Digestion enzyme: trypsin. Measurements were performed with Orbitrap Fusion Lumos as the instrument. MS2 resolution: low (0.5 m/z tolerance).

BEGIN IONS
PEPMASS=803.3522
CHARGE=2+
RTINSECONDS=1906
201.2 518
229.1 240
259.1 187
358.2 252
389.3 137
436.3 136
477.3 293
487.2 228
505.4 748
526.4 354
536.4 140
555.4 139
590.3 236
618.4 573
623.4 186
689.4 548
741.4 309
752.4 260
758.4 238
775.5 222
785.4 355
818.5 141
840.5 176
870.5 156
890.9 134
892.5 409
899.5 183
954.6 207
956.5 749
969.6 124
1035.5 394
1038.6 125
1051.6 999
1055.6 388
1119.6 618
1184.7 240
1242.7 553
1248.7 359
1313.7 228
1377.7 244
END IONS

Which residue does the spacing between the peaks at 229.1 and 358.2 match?
Observed difference: 129.1. Matching residue: glutamate (E). Residue mass: 129.0.

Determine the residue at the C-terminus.
The residue is lysine (K).

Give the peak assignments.
389.3,y3
536.4,y4
623.4,y5
752.4,y6
899.5,y7
956.5,y8
1119.6,y9
1248.7,y10
1377.7,y11
689.4,y11++
229.1,b2
358.2,b3
487.2,b4
259.1,y2-NH3
201.2,a2

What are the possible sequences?
DIEEYGM[Oxidation]ESFIEK
Match probability: 99%